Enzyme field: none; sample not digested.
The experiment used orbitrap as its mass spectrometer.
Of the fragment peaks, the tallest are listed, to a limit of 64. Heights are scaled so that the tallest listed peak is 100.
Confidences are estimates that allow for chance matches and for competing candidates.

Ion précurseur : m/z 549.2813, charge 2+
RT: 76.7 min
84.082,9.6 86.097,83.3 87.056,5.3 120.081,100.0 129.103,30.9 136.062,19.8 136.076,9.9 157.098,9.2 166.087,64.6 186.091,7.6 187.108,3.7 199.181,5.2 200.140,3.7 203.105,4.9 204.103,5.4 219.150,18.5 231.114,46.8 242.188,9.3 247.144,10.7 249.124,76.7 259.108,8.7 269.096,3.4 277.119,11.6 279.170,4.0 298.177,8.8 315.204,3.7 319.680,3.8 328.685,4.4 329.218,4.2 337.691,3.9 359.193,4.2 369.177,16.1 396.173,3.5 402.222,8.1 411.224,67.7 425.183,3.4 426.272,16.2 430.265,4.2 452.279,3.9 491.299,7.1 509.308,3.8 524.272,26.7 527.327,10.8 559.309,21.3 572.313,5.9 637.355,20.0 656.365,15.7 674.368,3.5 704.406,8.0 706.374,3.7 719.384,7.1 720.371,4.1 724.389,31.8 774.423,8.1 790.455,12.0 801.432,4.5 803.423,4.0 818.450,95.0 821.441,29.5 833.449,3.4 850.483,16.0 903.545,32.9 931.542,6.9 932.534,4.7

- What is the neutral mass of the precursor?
  The m/z less the proton mass (1.00728), all multiplied by 2, is 1096.548 Da.

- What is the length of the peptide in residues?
  Peptide length = 9 residues.

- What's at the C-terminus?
  Phenylalanine (F).

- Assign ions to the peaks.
  y1	166.09
y3	396.17
y4	524.27
y5	637.36
y6	724.39
y7	821.44
y7++	411.22
b2	277.12
b7++	402.22
y6-H2O	706.37
b2-H2O	259.11
a2	249.12
int(IK)	242.19
int(PSI)	298.18
int(SIK)	329.22
int(KTE)	359.19
int(PSIK)	426.27
int(SIKT)	430.27
int(PSIKTE)	656.37
imm(K-NH3)	84.08
imm(L/I)	86.10
imm(F)	120.08

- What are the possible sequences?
  EFPSIKTEF
Posterior probability: 0.99